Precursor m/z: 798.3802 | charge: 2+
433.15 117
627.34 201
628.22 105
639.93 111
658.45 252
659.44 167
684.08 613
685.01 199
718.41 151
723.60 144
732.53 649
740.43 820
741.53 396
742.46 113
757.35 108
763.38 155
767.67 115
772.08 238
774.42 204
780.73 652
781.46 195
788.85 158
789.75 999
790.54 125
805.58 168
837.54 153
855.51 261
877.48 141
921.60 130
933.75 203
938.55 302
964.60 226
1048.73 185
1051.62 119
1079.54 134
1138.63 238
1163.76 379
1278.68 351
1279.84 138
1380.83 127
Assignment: SKLESLFKDDN[Deamidated]GGAN (0.98)
Modified residues: deamidation on N11 | Chemical formula: C67H106N18O27 | Calculated monoisotopic mass: 1594.7475 Da | Precursor mass error: -1.0 ppm | Explained intensity: 43% | Bond coverage: 10 of 14 | Protein: Uncharacterized protein (NWMN_2332, A0A0H3KAC7) | Position in protein: 205-219 | Organism: Staphylococcus aureus | Precursor neutral mass: 1594.746 Da | Residues the ladder does not order: S1-K2, L3-E4, G12-A14
Assigned peaks:
789.75 precursor-H2O(2+)
732.53 b14(2+)
1163.76 b10
1278.68 b11
938.55 y9
658.45 b6
1138.63 y11
774.42 y8-NH3
933.75 b8
1048.73 b9
805.58 b7
1279.84 b11 M+1
1380.83 y13
1051.62 y10
639.93 b11(2+)

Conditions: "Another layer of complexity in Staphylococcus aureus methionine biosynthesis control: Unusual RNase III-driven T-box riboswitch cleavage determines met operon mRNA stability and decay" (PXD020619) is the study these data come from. Species: Staphylococcus aureus subsp. aureus str. Newman. Digestion: trypsin. The experiment used CID for fragmentation. The fragment scans are low resolution (about ±0.5 m/z).